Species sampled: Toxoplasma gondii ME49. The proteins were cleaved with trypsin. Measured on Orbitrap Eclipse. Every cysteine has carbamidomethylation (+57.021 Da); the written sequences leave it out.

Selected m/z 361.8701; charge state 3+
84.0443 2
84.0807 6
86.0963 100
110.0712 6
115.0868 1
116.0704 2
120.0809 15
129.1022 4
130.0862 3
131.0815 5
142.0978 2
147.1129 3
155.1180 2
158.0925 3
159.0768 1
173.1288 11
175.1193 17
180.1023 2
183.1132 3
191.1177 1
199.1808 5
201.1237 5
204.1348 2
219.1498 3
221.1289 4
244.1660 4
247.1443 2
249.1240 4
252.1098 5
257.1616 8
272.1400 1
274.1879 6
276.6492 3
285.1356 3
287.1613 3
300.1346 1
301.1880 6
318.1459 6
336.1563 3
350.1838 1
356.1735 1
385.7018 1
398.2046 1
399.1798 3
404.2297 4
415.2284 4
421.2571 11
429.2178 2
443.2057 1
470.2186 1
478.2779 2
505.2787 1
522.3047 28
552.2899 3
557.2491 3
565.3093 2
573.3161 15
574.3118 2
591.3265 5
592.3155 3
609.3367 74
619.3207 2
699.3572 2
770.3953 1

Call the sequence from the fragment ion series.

The neutral mass is 1082.588 Da for the 3+ precursor at m/z 361.8701.

From a start of water plus a proton (19.018), the y ions read from the C-terminal end:
y1 147.1129: +128.0951 = K
y2 204.1348: +57.0219 = G
y3 301.1880: +97.0532 = P
y4 415.2284: +114.0404 = N
y5 552.2899: +137.0615 = H
y6 699.3572: +147.0673 = F
y7 770.3953: +71.0381 = A
How far from the last y ion to MH+? 313.20 = a stretch that the mass alone does not identify

From these steps alone: {313.20}AFHNPGK.

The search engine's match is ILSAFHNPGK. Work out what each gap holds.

ILS weighs 313.200, for the gap of 313.20.
Whole peptide: calculated 1082.587 Da, measured 1082.588.

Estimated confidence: almost certain, 99%
Fragment matches:
  147.1129 y1
  204.1348 y2
  301.1880 y3
  415.2284 y4
  552.2899 y5
  276.6492 y5++
  699.3572 y6
  350.1838 y6++
  770.3953 y7
  385.7018 y7++
  429.2178 y8++
  129.1022 y1-H2O
  130.0862 y1-NH3
  398.2046 y4-NH3
  199.1808 a2
  356.1735 internal AFH
  399.1798 internal FHN
  443.2057 internal SAFH
  470.2186 internal AFHN
  84.0807 imm K-NH3
  86.0963 imm L/I
  110.0712 imm H
  120.0809 imm F